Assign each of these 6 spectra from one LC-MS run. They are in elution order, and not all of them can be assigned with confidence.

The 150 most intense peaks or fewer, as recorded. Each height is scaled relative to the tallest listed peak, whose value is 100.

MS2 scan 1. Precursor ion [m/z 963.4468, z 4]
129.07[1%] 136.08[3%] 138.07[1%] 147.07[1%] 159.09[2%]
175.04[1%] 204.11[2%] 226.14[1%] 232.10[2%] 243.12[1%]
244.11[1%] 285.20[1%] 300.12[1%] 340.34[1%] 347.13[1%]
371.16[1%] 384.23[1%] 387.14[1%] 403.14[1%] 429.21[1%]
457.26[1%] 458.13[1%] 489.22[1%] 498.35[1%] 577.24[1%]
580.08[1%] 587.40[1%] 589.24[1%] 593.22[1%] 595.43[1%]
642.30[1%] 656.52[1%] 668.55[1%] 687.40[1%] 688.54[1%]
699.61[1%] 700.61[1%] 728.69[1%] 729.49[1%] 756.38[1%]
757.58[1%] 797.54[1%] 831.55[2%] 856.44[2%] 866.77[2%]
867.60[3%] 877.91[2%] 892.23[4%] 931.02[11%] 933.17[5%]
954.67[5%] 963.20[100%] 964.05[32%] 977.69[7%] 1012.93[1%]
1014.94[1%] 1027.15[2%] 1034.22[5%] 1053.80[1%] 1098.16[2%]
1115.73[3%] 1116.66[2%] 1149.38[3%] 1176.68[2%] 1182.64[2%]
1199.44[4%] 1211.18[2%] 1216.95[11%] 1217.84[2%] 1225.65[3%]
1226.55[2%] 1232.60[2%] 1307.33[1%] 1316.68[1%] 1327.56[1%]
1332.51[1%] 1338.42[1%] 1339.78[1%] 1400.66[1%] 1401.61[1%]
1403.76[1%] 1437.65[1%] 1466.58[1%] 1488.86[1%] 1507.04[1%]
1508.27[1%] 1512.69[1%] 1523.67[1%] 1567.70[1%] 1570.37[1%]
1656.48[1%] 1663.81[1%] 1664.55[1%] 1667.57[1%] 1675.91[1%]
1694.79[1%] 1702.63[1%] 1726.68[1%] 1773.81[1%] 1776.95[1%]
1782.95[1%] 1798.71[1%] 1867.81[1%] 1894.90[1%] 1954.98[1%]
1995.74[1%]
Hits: {"ISWEEYKQATYGYYLGNPAEFHDSSDHHTFKK as its M+2 isotope": 0.95}
Chemical formula: C177H242N44O54
Calculated mass: 3847.7543 Da
Matched intensity: 15%
Fragment annotation: 1216.95 [y30³⁺], 977.69 [y17²⁺], 1115.73 [y19²⁺], 136.08 [immonium Y], 1225.65 [y21²⁺], 159.09 [immonium W], 1182.64 [b20²⁺], 129.07 [y1-H2O], 700.61 [b11²⁺], 797.54 [y6], 728.69 [b12²⁺], 138.07 [y2²⁺], 147.07 [y1], 1338.42 [y11], 642.30 [y5-H2O], 1307.33 [y22²⁺], 387.14 [b3], 498.35 [b4-H2O]

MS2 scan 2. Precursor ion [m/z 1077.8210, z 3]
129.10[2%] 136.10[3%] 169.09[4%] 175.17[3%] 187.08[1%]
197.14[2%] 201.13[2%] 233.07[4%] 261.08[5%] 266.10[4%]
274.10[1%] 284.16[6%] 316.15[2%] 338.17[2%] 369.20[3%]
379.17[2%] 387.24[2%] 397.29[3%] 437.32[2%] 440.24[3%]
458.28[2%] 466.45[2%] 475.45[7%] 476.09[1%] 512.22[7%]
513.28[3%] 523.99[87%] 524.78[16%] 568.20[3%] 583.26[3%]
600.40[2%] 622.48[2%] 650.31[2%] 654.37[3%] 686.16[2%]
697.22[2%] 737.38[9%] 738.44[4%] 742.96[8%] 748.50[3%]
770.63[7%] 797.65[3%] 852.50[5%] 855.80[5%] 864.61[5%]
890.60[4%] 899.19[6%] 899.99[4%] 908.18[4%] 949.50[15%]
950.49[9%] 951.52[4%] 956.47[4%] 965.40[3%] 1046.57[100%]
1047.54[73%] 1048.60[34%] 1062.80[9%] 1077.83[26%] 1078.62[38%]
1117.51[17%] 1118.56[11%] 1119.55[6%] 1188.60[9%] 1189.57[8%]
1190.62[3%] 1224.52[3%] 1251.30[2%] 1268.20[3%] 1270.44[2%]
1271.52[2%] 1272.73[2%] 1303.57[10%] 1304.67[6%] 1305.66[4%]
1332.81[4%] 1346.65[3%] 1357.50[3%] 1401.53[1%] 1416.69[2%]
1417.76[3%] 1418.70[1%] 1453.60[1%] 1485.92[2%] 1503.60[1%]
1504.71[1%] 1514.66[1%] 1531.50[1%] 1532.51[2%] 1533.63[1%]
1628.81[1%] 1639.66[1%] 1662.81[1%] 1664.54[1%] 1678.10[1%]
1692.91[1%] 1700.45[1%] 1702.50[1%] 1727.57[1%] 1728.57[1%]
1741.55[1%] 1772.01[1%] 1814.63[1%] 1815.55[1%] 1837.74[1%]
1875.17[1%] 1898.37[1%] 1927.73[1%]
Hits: {"MESGYESSERN(deam)SSSPVSLDAAPPDSVNVYR": 0.50, "MESGYESSER(cit)NSSSPVSLDAAPPDSVNVYR": 0.05, "MESGYESSERNSSSPVSLDAAPPDSVNVYR as its M+1 isotope": 0.05}
Fragment annotation (best match): 1046.57 [y9], 523.99 [y9²⁺], 1047.54 [y9 M+1], 1117.51 [y10], 949.50 [y8], 1118.56 [y10 M+1], 1303.57 [y12], 950.49 [y8 M+1], 1188.60 [y11], 737.38 [y6], 1189.57 [y11 M+1], 475.45 [y8²⁺], 1304.67 [y12 M+1], 855.80 [b16-H2O²⁺], 261.08 [b2], 852.50 [y7], 738.44 [y6 M+1], 233.07 [a2], 1268.20 [y24²⁺], 136.10 [immonium Y], 568.20 [b5], 175.17 [y1], 1224.52 [y23²⁺], 369.20 [y6²⁺], 338.17 [y2], 1532.51 [b14], 697.22 [b6], 1416.69 [y13], 437.32 [y3], 1271.52 [b11], 1533.63 [b14 M+1]

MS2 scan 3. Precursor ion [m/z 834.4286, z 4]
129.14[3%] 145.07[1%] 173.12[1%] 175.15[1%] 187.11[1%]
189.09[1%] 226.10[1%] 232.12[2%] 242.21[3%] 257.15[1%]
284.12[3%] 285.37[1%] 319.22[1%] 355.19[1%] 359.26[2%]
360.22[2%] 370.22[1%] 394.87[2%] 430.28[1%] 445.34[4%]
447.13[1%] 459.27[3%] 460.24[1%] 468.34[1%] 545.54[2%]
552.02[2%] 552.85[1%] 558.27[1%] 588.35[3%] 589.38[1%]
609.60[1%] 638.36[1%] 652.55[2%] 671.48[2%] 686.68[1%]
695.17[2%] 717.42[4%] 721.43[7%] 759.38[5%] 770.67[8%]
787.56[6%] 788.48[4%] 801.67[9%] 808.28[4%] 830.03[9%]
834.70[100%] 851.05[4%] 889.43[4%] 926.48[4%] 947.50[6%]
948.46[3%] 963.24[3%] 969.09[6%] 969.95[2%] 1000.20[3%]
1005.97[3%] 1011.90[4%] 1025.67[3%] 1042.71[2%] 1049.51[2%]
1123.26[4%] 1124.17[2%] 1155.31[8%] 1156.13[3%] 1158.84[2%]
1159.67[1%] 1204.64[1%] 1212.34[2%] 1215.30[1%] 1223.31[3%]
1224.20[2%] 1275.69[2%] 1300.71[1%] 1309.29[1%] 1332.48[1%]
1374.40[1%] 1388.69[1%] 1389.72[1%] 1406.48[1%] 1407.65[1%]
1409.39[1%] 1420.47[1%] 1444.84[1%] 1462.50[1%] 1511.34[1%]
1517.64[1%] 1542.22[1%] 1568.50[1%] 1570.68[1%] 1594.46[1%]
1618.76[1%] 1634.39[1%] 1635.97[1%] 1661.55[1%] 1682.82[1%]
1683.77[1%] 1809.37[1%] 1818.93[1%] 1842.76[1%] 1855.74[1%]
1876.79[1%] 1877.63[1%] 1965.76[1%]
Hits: {"STLQQLLKLPQEEGDHQIADAETAEEVKGR as its M+1 isotope": 0.85}
Chemical formula: C141H233N41O52
Calculated mass: 3332.6848 Da
Matched intensity: 39%
Fragment annotation: 830.03 [prec-H2O⁴⁺], 770.67 [y21³⁺], 1155.31 [y21²⁺], 759.38 [y14²⁺], 889.43 [y8], 808.28 [y22³⁺], 788.48 [y7], 851.05 [y23³⁺], 717.42 [y6], 1011.90 [y27³⁺], 926.48 [y25³⁺], 1123.26 [b20²⁺], 445.34 [y8²⁺], 588.35 [y5], 1025.67 [b9], 1223.31 [b22²⁺], 459.27 [y4], 360.22 [y3], 1275.69 [y12], 394.87 [y7²⁺], 552.02 [y15³⁺], 1158.84 [b21²⁺], 652.55 [y18³⁺], 1049.51 [y28³⁺], 695.17 [y13²⁺], 1042.71 [y19²⁺], 671.48 [b6], 232.12 [y2], 545.54 [y10²⁺], 359.26 [y6²⁺], 558.27 [b5], 189.09 [b2], 430.28 [b4], 1204.64 [y11], 638.36 [y12²⁺], 589.38 [y5 M+1], 609.60 [y17³⁺], 460.24 [y4 M+1], 175.15 [y1], 1332.48 [y24²⁺], 1309.29 [b24²⁺]

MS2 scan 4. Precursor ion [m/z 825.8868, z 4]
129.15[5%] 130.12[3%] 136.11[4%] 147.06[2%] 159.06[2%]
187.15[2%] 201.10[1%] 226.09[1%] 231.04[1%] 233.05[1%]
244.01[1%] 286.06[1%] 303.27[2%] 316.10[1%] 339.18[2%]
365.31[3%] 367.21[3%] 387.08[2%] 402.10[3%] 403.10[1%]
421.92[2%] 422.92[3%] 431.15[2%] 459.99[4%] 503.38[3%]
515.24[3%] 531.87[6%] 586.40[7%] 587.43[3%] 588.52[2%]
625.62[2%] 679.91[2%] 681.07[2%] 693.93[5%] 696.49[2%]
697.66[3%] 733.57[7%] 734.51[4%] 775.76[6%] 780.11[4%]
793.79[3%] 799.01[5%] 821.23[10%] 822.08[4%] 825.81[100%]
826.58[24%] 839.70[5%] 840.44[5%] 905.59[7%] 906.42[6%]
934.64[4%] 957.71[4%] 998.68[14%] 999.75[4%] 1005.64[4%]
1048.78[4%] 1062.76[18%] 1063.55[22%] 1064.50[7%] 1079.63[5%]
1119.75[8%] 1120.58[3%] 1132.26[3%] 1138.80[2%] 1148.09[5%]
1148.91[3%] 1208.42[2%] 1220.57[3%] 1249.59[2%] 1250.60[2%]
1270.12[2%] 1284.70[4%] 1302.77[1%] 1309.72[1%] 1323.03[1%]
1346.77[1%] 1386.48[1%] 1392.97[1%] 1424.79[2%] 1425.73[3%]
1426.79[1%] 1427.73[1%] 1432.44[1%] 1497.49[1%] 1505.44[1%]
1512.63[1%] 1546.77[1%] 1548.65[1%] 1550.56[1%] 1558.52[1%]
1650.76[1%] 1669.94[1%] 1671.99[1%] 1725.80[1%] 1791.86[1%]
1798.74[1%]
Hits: {"(carb)-STFRQEDVEDHYEMGEELGSGQFAIVRK": 0.75}
Fragment annotation: 1063.55 [b17²⁺], 1062.76 [y10], 998.68 [b16²⁺], 1119.75 [b18²⁺], 733.57 [y6], 586.40 [y5], 531.87 [y10²⁺], 775.76 [b12²⁺], 799.01 [y21³⁺], 840.44 [b13²⁺], 1148.09 [y20²⁺], 129.15 [y1-H2O], 136.11 [immonium Y], 734.51 [y6 M+1], 957.71 [y17²⁺], 934.64 [b15²⁺], 1005.64 [y9], 459.99 [y8²⁺], 1284.70 [b22²⁺], 515.24 [y4], 1220.57 [b21²⁺], 503.38 [y9²⁺], 147.06 [y1], 1250.60 [b10], 303.27 [y2]

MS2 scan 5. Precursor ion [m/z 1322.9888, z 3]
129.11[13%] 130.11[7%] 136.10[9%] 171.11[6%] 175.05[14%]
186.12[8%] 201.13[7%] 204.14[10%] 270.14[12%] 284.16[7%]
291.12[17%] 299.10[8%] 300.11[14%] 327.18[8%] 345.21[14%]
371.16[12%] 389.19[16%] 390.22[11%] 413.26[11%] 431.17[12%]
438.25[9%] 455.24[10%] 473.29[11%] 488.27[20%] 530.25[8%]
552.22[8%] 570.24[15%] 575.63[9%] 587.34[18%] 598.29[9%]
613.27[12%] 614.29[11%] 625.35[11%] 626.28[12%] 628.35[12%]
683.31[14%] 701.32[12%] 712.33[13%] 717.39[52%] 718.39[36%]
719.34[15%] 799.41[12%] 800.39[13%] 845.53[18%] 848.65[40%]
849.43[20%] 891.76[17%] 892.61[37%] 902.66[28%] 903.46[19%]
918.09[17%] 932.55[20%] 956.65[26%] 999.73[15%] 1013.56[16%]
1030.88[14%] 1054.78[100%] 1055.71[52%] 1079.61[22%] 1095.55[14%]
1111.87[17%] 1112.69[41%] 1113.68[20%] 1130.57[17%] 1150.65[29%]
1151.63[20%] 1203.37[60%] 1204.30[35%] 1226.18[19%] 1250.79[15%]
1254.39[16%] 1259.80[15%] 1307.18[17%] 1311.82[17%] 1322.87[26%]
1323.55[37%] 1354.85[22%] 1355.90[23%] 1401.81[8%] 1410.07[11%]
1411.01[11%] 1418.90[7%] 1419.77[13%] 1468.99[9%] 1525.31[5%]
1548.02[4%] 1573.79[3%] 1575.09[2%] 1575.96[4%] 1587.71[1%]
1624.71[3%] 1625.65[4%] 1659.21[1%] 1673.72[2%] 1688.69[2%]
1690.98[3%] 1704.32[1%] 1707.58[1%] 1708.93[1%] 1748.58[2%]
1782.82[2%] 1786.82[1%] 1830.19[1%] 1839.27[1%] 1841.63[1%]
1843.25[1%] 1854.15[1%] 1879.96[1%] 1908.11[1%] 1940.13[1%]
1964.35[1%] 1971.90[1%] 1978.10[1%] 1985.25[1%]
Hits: {"SSIGQNMVTIVQSN(deam)GNLDPVESPEGYVAFSKPTEVSGK": 0.45, "SSIGQNMVTIVQSNGN(deam)LDPVESPEGYVAFSKPTEVSGK": 0.20, "SSIGQNMVTIVQ(deam)SNGNLDPVESPEGYVAFSKPTEVSGK": 0.10}
The site of the modification is ambiguous.
Fragment annotation (best match): 1054.78 [y20²⁺], 717.39 [y7], 848.65 [y16²⁺], 1150.65 [y11], 956.65 [y18²⁺], 1079.61 [y10], 1151.63 [y11 M+1], 932.55 [y9], 845.53 [y8], 587.34 [b6], 1311.82 [y25²⁺], 291.12 [y3], 1130.57 [b11], 1254.39 [y24²⁺], 1013.56 [b10-H2O], 570.24 [b6-NH3], 345.21 [b4], 175.05 [b2], 800.39 [b8-NH3], 129.11 [y1-H2O], 799.41 [b8-H2O], 270.14 [b3-H2O], 701.32 [b7-NH3], 473.29 [b5], 625.35 [y12²⁺], 455.24 [b5-H2O], 204.14 [y2], 136.10 [immonium Y], 1468.99 [y28²⁺], 186.12 [y2-H2O], 327.18 [b4-H2O], 1525.31 [y29²⁺], 1575.96 [y30²⁺], 1690.98 [y32²⁺]

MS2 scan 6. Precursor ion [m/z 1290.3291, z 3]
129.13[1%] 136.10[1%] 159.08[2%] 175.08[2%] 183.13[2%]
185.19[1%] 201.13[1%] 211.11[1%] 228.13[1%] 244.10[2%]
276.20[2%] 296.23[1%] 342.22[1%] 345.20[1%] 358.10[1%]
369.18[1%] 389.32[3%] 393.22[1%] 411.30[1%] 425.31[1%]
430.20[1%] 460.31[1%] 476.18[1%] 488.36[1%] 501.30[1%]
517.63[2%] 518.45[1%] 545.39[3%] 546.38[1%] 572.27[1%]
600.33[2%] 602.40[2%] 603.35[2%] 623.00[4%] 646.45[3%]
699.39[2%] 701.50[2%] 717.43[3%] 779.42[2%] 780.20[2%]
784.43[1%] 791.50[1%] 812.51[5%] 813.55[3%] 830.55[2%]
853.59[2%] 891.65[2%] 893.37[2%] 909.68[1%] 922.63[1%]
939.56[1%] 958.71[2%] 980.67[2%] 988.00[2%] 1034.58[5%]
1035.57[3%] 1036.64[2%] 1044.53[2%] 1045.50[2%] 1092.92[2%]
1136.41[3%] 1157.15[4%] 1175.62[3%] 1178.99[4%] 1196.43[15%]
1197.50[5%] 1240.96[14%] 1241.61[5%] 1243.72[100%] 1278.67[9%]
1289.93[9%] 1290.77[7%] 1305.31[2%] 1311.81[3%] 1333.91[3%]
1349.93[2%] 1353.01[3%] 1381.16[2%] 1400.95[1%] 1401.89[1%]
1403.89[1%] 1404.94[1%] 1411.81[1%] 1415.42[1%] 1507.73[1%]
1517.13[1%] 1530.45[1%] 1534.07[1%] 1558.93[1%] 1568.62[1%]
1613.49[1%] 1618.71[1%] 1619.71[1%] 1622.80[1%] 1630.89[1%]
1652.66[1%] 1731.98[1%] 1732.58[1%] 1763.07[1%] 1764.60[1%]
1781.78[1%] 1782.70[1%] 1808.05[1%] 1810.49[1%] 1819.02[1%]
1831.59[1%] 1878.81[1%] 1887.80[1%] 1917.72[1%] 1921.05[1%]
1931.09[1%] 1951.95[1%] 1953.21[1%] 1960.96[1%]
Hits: {"KFGPAVVLPSN(deam)SFTSGDIVGLYDTNENSQLATGVLTR": 0.30, "KFGPAVVLPSNSFTSGDIVGLYDTNENSQLATGVLTR as its M+1 isotope": 0.20, "KFGPAVVLPSNSFTSGDIVGLYDTN(deam)ENSQLATGVLTR": 0.15, "KFGPAVVLPSNSFTSGDIVGLYDTNEN(deam)SQLATGVLTR": 0.15}
Fragment annotation (best match): 389.32 [y3], 646.45 [y6], 545.39 [y5], 717.43 [y7], 853.59 [b17²⁺], 546.38 [y5 M+1]

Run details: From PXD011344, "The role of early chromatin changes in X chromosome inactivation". In terms of species, the sample is from Mus musculus. Recorded for this sample: strain: TX1072 female embryonic stem cell line or derived clone; material: embryonic stem cell nuclear extract; extract: anti-FLAG immunoprecipitation, on-bead digest. Digestion of the proteins employed trypsin. The peptide ions were fragmented by HCD; the mass spectrometer was Orbitrap Fusion. Fragment tolerance: 0.5 m/z.